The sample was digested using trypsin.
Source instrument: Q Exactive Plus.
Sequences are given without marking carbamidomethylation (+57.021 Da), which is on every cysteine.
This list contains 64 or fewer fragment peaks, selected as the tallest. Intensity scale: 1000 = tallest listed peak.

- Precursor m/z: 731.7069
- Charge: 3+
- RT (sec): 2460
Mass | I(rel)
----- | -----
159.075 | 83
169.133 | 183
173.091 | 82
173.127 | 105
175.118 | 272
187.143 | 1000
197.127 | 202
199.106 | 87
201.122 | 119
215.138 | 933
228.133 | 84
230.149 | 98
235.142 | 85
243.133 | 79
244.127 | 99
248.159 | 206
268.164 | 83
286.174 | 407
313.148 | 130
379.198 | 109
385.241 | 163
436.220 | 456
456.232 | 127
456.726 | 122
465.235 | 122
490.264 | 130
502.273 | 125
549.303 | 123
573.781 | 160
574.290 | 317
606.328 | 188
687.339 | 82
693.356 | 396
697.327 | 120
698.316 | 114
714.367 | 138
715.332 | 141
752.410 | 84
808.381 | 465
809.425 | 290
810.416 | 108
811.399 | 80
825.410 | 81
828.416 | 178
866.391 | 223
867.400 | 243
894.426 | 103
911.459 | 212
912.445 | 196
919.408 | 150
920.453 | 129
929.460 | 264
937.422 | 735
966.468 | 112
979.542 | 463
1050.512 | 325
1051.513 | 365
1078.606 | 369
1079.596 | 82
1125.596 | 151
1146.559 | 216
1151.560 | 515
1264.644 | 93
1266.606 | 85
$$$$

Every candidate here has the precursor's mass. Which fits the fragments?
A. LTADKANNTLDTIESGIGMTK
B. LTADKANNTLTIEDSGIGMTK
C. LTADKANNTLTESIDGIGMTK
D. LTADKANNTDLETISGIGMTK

Selected: B, LTADKANNTLTIEDSGIGMTK. Counting the matched b and y ions gives 14 for A, 16 for B, 14 for C and 13 for D.

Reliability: secure, 99%
Fragment assignments:
internal TA	173.091
a2	187.143
b2-H2O	197.127
b2	215.138
internal GIG	228.133
y2-H2O	230.149
internal IE	243.133
internal DK	244.127
y2	248.159
b3-H2O	268.164
b3	286.174
y3	379.198
y4	436.220
b9-H2O(2+)	456.232
b9-NH3(2+)	456.726
b9(2+)	465.235
y5	549.303
y6	606.328
y7	693.356
y8	808.381
b8	828.416
b9-H2O	911.459
b9-NH3	912.445
y9-H2O	919.408
b9	929.460
y9	937.422
y10	1050.512
y10 isotope	1051.513
y11	1151.560
y12	1264.644